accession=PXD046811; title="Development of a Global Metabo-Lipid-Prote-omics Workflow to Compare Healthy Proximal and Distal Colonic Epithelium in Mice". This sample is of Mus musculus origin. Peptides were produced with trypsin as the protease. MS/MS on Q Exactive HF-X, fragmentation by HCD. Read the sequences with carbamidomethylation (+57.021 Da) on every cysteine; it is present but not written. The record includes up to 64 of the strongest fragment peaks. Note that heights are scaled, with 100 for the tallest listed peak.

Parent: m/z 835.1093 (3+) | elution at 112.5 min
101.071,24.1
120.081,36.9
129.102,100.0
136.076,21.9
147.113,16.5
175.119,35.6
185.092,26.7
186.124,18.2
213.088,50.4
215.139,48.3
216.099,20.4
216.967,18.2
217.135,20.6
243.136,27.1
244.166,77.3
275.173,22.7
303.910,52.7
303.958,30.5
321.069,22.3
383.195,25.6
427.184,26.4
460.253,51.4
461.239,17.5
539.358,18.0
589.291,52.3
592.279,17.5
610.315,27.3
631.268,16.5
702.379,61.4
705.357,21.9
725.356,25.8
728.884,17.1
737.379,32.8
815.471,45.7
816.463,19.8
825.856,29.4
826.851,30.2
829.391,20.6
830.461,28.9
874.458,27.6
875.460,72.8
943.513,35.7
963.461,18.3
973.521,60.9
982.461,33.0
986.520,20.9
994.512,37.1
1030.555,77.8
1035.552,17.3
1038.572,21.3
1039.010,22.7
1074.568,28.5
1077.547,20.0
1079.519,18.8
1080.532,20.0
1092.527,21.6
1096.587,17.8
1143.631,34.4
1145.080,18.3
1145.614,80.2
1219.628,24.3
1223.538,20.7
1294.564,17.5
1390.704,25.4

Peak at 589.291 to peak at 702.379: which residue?
Gap of 113.088 observed, consistent with residue mass 113.084 for leucine or isoleucine (L/I).

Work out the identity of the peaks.
175.119 y(1) | 460.253 y(4) | 589.291 y(5) | 702.379 y(6) | 815.471 y(7) | 943.513 y(8) | 1030.555 y(9) | 1143.631 y(10) | 874.458 b(8) | 973.521 b(9) | 1074.568 b(10) | 737.379 b(14)++ | 728.884 b(14)-NH3++ | 101.071 imm Q

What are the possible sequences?
1) KSDVTETLVTGTQLSQLIEGLDR (fairly high)

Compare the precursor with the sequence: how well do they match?
-4.6 ppm, based on a calculated m/z of 835.1132.

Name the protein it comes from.
Neogenin (Neo1, P97798), residues 710 to 732.

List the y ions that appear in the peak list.
y1, y4, y5, y6, y7, y8, y9 and y10.

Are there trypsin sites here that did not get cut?
The count is 1, after K1.